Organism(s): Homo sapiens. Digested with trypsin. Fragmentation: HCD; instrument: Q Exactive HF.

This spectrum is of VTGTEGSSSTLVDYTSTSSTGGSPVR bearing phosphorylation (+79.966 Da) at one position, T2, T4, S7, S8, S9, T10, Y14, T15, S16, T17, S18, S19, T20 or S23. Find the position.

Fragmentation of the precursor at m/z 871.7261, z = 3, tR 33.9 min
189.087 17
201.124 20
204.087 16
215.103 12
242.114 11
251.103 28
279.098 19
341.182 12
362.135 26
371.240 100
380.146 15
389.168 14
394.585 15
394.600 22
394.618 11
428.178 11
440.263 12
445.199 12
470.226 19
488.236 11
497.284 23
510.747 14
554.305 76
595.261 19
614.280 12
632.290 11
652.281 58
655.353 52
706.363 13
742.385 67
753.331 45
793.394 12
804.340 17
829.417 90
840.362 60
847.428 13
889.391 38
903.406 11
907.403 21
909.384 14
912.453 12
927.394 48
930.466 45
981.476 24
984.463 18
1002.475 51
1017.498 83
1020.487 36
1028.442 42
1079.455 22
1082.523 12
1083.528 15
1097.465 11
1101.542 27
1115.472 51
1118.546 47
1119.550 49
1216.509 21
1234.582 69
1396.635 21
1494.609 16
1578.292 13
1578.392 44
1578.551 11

The modification resides on S23; written in full, VTGTEGSSSTLVDYTSTSSTGGS[Phospho]PVR. It is S23, and not T20, that fits y5 at 595.261 and y6 at 652.281. Supporting ion data: y5 at 595.261, y6 at 652.281 and y7 at 753.331. Fit: S23, not S19. The evidence from y6 at 652.281, y7 at 753.331 and y8 at 840.362 fits S23 and not S18.

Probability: 0.99
Labelled peaks: 371.240 = y3 | 829.417 = y9-H3PO4 | 1017.498 = y11-H3PO4 | 554.305 = y6-H3PO4 | 1234.582 = b13 | 742.385 = y8-H3PO4 | 840.362 = y8 | 652.281 = y6 | 655.353 = y7-H3PO4 | 1115.472 = y11 | 1002.475 = b11-H2O | 1119.550 = b12 | 927.394 = y9 | 1118.546 = y12-H3PO4 | 930.466 = y10-H3PO4 | 753.331 = y7 | 1028.442 = y10 | 889.391 = b10-H2O | 1020.487 = b11 | 251.103 = internal-DY-CO | 1101.542 = b12-H2O | 362.135 = internal-DYT-H2O | 497.284 = y5-H3PO4 | 1396.635 = y14-H3PO4 | 907.403 = b10 | 201.124 = b2 | 470.226 = b5-H2O | 595.261 = y5 | 279.098 = internal-DY | 189.087 = internal-ST | 1494.609 = y14 | 380.146 = internal-DYT | 389.168 = internal-TGTE | 909.384 = y9-H2O | 440.263 = y4-H3PO4 | 341.182 = b4-H2O | 614.280 = b7-H2O | 215.103 = internal-VD | 1097.465 = y11-H2O | 632.290 = b7 | 488.236 = b5